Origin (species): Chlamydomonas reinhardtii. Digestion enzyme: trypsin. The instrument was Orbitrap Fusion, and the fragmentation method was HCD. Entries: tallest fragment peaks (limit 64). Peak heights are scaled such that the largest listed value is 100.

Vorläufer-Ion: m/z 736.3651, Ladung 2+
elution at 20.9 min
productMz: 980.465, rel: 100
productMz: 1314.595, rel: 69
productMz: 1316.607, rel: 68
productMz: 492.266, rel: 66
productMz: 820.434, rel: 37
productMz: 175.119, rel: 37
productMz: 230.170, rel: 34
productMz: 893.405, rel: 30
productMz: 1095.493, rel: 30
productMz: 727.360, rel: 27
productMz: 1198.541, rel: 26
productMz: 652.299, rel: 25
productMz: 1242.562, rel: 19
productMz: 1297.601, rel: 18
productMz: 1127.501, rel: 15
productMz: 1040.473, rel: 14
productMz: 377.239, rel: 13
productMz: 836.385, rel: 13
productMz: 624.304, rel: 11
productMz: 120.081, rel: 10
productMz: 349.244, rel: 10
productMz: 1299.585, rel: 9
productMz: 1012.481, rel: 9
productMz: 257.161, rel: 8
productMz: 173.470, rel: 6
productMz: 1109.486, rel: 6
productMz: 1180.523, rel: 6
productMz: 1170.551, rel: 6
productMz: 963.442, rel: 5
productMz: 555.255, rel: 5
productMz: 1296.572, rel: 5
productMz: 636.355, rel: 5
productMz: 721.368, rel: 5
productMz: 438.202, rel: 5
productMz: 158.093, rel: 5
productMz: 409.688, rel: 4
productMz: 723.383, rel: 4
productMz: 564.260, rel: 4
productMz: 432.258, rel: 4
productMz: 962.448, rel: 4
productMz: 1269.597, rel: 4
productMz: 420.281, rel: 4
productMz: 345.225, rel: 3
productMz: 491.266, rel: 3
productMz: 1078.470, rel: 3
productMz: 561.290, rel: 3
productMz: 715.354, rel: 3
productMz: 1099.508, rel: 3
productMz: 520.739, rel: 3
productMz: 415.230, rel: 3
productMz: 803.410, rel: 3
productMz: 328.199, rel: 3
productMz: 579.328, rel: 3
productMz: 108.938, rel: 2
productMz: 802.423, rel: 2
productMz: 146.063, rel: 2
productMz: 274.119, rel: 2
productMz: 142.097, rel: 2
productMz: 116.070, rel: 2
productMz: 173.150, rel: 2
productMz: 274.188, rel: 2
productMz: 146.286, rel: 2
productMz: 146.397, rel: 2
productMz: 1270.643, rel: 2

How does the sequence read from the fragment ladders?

Converting the precursor at m/z 736.3651 (2+) to neutral mass gives 1470.716 Da.

The y-ion series, read from the C-terminus, with a start of 19.018 (water plus a proton):
y1 175.119: +156.101 = R
y2 274.188: +99.069 = V
y3 345.225: +71.037 = A
y4 432.258: +87.033 = S
y5 579.328: +147.070 = F
y6 636.355: +57.027 = G
y7 723.383: +87.028 = S
y8 820.434: +97.051 = P
y9 980.465: +160.031 = C(+57.02)
y10 1095.493: +115.028 = D
From the final y ion to the whole peptide (MH+): 376.23 = F with the terminal +229.16

From the N-terminus, the b series, with one proton (1.007) as its origin:
b1 377.239: +376.232 = F with the terminal +229.16
b2 492.266: +115.027 = D
b3 652.299: +160.033 = C(+57.02)
b5 836.385: +184.086 = a gap, perhaps P + S
b6 893.405: +57.020 = G
b7 1040.473: +147.068 = F
b8 1127.501: +87.028 = S
b9 1198.541: +71.040 = A
b10 1297.601: +99.060 = V
Final b -> MH+ less water: 156.11 = R

Answer: the peptide is [+229.1629]-FDC[+57.0215]PSGFSAVR, with calculated mass 1470.713 Da.

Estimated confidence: 0.99
Matched peaks:
* 120.08 = F immonium
* 158.09 = y1-NH3
* 175.12 = y1
* 230.17 = tag ion
* 257.16 = y2-NH3
* 274.19 = y2
* 328.20 = y3-NH3
* 345.23 = y3
* 349.24 = a1
* 377.24 = b1
* 415.23 = y4-NH3
* 432.26 = y4
* 492.27 = b2
* 579.33 = y5
* 624.30 = a3
* 636.36 = y6
* 652.30 = b3
* 723.38 = y7
* 727.36 = precursor-H2O²⁺
* 802.42 = y8-H2O
* 803.41 = y8-NH3
* 820.43 = y8
* 836.39 = b5
* 893.41 = b6
* 962.45 = y9-H2O
* 963.44 = y9-NH3
* 980.47 = y9
* 1012.48 = a7
* 1040.47 = b7
* 1078.47 = y10-NH3
* 1095.49 = y10
* 1099.51 = a8
* 1109.49 = b8-H2O
* 1127.50 = b8
* 1170.55 = a9
* 1180.52 = b9-H2O
* 1198.54 = b9
* 1297.60 = b10